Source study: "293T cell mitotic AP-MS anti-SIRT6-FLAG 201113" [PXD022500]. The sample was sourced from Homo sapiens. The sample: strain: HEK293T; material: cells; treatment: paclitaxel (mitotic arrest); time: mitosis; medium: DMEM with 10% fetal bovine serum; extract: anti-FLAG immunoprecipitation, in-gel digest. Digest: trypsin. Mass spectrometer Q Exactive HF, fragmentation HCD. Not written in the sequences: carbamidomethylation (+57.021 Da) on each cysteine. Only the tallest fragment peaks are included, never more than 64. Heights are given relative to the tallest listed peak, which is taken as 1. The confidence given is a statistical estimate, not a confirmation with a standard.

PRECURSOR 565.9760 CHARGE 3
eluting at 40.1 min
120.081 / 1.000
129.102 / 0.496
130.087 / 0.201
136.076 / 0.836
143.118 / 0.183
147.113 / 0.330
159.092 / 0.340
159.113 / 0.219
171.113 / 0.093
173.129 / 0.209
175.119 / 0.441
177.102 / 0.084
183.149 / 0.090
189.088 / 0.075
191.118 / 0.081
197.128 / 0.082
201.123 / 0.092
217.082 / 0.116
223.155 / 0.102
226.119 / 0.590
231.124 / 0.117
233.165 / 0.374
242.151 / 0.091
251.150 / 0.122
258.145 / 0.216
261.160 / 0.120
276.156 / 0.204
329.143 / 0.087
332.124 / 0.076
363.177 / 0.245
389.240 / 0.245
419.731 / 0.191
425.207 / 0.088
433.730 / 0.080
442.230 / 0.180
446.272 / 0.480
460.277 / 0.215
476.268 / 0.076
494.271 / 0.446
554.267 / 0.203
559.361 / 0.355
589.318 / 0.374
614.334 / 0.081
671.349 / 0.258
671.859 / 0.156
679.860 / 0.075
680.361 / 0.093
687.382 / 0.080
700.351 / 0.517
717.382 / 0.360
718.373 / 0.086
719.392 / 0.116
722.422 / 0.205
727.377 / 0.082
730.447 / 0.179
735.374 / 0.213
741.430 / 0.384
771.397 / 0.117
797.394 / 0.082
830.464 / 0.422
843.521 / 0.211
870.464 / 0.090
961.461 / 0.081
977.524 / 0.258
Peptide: DKHIPQFLQEALEK - confident, 99%
Modified residues: none; Chemical formula: C77H122N20O23; Monoisotopic mass: 1694.8992 Da; Matched intensity: 51%; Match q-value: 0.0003; Protein's organism: Homo sapiens; Neutral mass: 1694.906 Da; Order not fixed by the main ion series: D1-I4, P5-Q6
Marked peaks:
120.08 imm(F)
226.12 b2-H2O
700.35 y6-NH3
129.10 y1-H2O
494.27 b4
830.46 y7
233.17 internal-FL-CO
589.32 y5
717.38 y6
147.11 y1
977.52 y8
389.24 y3
363.18 b3-H2O
258.15 y2-H2O
460.28 y4
276.16 y2
130.09 y1-NH3
442.23 internal-LQEA
251.15 internal-HI
261.16 internal-FL
223.16 internal-HI-CO
242.15 internal-LQ
329.14 internal-QEA
614.33 internal-PQFLQ
433.73 b7^2